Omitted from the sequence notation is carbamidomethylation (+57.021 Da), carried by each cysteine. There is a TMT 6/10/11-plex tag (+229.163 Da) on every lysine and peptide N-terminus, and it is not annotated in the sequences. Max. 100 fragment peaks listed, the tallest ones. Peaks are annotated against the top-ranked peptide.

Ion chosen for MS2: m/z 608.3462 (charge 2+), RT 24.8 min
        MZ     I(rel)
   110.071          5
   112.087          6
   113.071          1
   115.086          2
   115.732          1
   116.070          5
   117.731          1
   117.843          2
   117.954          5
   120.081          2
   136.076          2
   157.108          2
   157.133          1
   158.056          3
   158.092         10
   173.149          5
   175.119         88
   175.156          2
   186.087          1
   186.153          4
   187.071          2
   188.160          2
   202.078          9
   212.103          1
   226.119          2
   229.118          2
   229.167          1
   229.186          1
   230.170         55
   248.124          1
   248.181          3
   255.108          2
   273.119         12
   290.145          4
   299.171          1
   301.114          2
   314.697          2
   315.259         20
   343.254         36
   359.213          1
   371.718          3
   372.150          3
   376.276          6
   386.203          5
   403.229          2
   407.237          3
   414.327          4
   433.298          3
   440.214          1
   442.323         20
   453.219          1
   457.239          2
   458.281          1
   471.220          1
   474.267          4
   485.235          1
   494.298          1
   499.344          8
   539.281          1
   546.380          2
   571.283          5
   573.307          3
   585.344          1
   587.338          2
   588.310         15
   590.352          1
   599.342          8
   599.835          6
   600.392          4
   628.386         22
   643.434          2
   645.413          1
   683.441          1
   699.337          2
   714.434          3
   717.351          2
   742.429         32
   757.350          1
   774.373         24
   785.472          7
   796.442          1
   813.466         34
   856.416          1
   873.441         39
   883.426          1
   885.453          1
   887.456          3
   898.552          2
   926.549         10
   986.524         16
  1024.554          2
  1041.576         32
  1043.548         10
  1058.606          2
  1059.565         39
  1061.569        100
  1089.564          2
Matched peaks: 175.12 is y1 +R, 290.15 is y2 +D, 403.23 is y3 +L, 474.27 is y4 +A, 588.31 is y5 +N, 717.35 is y6 +E, 774.37 is y7 +G, 873.44 is y8 +V, 343.25 is b1 +L, 442.32 is b2 +V, 499.34 is b3 +G, 628.39 is b4 +E, 742.43 is b5 +N, 813.47 is b6 +A, 926.55 is b7 +L, 1041.58 is b8 +D, 157.11 is y1-H2O, 158.09 is y1-NH3, 273.12 is y2-NH3, 386.20 is y3-NH3, 457.24 is y4-NH3, 571.28 is y5-NH3, 699.34 is y6-H2O, 757.35 is y7-NH3, 856.42 is y8-NH3, 796.44 is b6-NH3, 1024.55 is b8-NH3, 315.26 is a1, 414.33 is a2, 600.39 is a4, 714.43 is a5, 785.47 is a6, 898.55 is a7, 599.34 is prec-H2O^2+, 599.84 is prec-NH3^2+, 186.09 is int. NA, 187.07 is int. GE, 229.12 is int. LD, 299.17 is int. NAL, 301.11 is int. GEN, 372.15 is int. GENA, 112.09 is immonium R-NH3, 230.17 is intact tag
Proposed peptide: LVGENALDR (prob. 99%)
Modified residues: only the fixed ones | Chemical formula: C49[13C]4H91N14[15N]O17 | Intensity explained: 66% | Backbone bonds with an ion: 8 of 8 | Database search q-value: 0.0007

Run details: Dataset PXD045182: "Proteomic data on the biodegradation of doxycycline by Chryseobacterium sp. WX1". The material is from Chryseobacterium sp. P567. The sample: strain: WX1; material: cells; time: 24 h; medium: doxycycline degradation medium. Enzyme: trypsin. The fragmentation method was HCD, and the measurements were made on Orbitrap Exploris 480.